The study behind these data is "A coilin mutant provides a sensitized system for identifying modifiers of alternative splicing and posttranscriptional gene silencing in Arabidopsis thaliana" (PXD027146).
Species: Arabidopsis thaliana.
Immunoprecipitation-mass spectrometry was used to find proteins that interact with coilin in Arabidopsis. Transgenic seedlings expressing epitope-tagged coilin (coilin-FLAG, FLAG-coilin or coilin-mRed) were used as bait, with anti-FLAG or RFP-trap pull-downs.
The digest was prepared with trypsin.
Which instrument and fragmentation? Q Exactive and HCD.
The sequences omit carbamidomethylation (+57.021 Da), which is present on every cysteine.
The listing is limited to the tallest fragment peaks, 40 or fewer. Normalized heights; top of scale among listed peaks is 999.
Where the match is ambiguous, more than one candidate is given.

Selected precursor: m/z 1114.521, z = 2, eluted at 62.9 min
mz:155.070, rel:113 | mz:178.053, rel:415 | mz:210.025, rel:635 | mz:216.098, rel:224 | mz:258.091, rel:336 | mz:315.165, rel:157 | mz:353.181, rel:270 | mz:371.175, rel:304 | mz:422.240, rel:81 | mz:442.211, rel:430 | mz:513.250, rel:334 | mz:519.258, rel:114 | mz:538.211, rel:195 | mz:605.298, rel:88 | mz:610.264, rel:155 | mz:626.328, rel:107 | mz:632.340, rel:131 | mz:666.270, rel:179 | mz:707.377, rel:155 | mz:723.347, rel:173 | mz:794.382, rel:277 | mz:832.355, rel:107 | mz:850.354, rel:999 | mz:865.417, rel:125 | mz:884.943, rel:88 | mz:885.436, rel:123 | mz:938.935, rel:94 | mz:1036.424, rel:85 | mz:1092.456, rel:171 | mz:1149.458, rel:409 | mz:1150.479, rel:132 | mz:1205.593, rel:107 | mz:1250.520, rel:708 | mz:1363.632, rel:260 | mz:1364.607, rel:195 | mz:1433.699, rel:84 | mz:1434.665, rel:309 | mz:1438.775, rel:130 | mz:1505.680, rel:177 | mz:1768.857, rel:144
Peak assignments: 850.35 [y8], 1250.52 [y13], 442.21 [internal PCLA], 258.09 [internal PC], 513.25 [internal PCLAA], 371.18 [internal PCL], 794.38 [b7], 353.18 [b3], 216.10 [internal TGG], 538.21 [y4], 666.27 [y6], 1505.68 [y16], 723.35 [b6], 1092.46 [y11], 610.26 [b5], 865.42 [b8], 626.33 [internal PCLAAI]
Possible sequences:
- (-17.03)-QLQPCLAAITGGGQPSGACCAK - high
Modifications: cyclisation to pyroglutamate on the N-terminus; Theoretical neutral mass: 2227.0184 Da; Bond coverage: 10 of 21; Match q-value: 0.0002; Protein's organism: Arabidopsis thaliana